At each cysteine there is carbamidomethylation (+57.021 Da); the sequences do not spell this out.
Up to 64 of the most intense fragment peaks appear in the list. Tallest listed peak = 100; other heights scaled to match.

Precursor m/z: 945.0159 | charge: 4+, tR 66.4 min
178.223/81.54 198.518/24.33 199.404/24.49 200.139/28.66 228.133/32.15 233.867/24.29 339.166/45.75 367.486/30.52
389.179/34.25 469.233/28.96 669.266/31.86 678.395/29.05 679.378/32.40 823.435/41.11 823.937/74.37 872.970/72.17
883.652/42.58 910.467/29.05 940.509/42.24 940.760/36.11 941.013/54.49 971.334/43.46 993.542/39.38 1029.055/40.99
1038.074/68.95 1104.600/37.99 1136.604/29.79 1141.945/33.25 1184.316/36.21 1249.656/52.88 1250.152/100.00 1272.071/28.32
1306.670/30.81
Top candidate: QVQLNILEVKNPESQAQLVAQGVAEQLSNRVAFR
ID confidence: weak, 60%
Alternatives: nothing close
Neutral mass: 3776.034 Da
Peak annotations: 1250.15 -> y23(2+) iso1; 823.94 -> y15(2+) iso1; 872.97 -> y16(2+); 941.01 -> precursor-NH3(4+) iso1; 1249.66 -> y23(2+); 339.17 -> b3-NH3; 940.51 -> precursor-H2O(4+); 823.44 -> y15(2+); 1029.06 -> y19(2+); 993.54 -> y18(2+); 940.76 -> precursor-NH3(4+); 679.38 -> b6-NH3; 228.13 -> b2; 1306.67 -> y24(2+); 1136.60 -> y21(2+); 678.40 -> b6-H2O; 200.14 -> a2

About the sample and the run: Species sampled: Mycolicibacterium smegmatis. Recorded for this sample: material: cells; genotype: ApeB-FLAG; treatment: anhydrotetracycline induction; dose: 10 ng/mL anhydrotetracycline; time: stationary phase (24 h); medium: Middlebrook 7H9 with 0.2% glycerol and 0.05% Tween 80; extract: anti-FLAG immunoprecipitation eluate. Protein cleavage by trypsin. How were the spectra acquired? On Orbitrap Fusion Lumos, using HCD.